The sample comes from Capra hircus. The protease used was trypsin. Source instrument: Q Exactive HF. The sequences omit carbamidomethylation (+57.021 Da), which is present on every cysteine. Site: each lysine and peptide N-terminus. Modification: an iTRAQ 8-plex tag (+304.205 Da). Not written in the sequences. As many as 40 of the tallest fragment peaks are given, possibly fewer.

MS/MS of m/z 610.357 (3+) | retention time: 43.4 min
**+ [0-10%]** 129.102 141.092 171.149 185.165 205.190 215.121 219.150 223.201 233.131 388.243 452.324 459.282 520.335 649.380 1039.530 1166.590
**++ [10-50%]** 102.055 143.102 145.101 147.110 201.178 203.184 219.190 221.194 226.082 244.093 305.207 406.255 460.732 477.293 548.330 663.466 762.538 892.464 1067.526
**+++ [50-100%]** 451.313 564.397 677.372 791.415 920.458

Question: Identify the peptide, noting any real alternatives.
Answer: TAAENEFVVLK [99%]

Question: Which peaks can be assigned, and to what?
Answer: imm E = 102.055, int(EN-H2O) = 226.082, int(EN) = 244.093, b1 = 406.255, y1 = 451.313, b2-H2O = 459.282, b2 = 477.293, a3 = 520.335, b3 = 548.330, y2 = 564.397, a4 = 649.380, y3 = 663.466, b4 = 677.372, y4 = 762.538, b5 = 791.415, a6 = 892.464, b6 = 920.458, a7 = 1039.530, b7 = 1067.526, b8 = 1166.590

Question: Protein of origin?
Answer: Keratin 79 (KRT79, A0A452ENV4), residues 242 to 252 (other genes whose proteins hold it: 6).

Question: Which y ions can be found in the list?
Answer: y1, y2, y3 and y4.